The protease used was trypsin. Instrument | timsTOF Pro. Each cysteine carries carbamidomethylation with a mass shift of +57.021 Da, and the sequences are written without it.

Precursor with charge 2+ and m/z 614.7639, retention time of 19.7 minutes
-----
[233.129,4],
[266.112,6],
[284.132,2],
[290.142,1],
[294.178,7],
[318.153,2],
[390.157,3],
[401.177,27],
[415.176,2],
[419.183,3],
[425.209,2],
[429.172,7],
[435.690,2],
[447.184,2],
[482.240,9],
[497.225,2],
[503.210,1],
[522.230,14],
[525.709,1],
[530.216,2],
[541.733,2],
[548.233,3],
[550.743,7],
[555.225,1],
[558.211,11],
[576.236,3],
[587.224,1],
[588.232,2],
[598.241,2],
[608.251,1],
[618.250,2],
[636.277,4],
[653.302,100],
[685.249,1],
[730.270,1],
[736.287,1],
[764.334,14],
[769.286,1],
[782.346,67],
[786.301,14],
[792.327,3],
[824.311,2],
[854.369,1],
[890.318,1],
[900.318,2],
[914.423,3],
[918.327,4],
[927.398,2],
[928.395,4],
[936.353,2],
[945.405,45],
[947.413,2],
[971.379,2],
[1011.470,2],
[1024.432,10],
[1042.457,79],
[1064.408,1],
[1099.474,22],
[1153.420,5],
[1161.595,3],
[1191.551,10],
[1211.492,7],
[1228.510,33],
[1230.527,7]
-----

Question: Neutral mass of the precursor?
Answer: Taking the proton mass 1.00728 off the m/z and then multiplying by 2 gives 1227.513 Da.

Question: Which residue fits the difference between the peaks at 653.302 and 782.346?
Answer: The residue matching the gap of 129.044 is glutamate (E), residue mass 129.043.

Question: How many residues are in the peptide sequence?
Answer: Residue count: 11.

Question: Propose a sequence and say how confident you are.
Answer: EGPYEGNGMFK - 99%

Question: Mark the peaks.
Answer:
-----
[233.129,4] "?",
[266.112,6] "b3-H2O",
[284.132,2] "?",
[290.142,1] "?",
[294.178,7] "y2",
[318.153,2] "?",
[390.157,3] "?",
[401.177,27] "?",
[415.176,2] "?",
[419.183,3] "?",
[425.209,2] "?",
[429.172,7] "b4-H2O",
[435.690,2] "?",
[447.184,2] "b4",
[482.240,9] "y4",
[497.225,2] "?",
[503.210,1] "?",
[522.230,14] "?",
[525.709,1] "?",
[530.216,2] "?",
[541.733,2] "y10-NH3++",
[548.233,3] "?",
[550.743,7] "?",
[555.225,1] "?",
[558.211,11] "b5-H2O",
[576.236,3] "?",
[587.224,1] "?",
[588.232,2] "?",
[598.241,2] "?",
[608.251,1] "?",
[618.250,2] "PYEGNG internal",
[636.277,4] "y6-NH3",
[653.302,100] "y6",
[685.249,1] "?",
[730.270,1] "b7-NH3",
[736.287,1] "?",
[764.334,14] "y7-H2O",
[769.286,1] "?",
[782.346,67] "y7",
[786.301,14] "b8-H2O",
[792.327,3] "?",
[824.311,2] "?",
[854.369,1] "?",
[890.318,1] "?",
[900.318,2] "?",
[914.423,3] "?",
[918.327,4] "b9-NH3",
[927.398,2] "y8-H2O",
[928.395,4] "?",
[936.353,2] "?",
[945.405,45] "y8",
[947.413,2] "?",
[971.379,2] "?",
[1011.470,2] "?",
[1024.432,10] "?",
[1042.457,79] "y9",
[1064.408,1] "b10-H2O",
[1099.474,22] "y10",
[1153.420,5] "?",
[1161.595,3] "?",
[1191.551,10] "?",
[1211.492,7] "?",
[1228.510,33] "?",
[1230.527,7] "?"
-----

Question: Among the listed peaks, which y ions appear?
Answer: y2, y4, y6, y7, y8, y9 and y10.

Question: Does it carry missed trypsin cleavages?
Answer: No.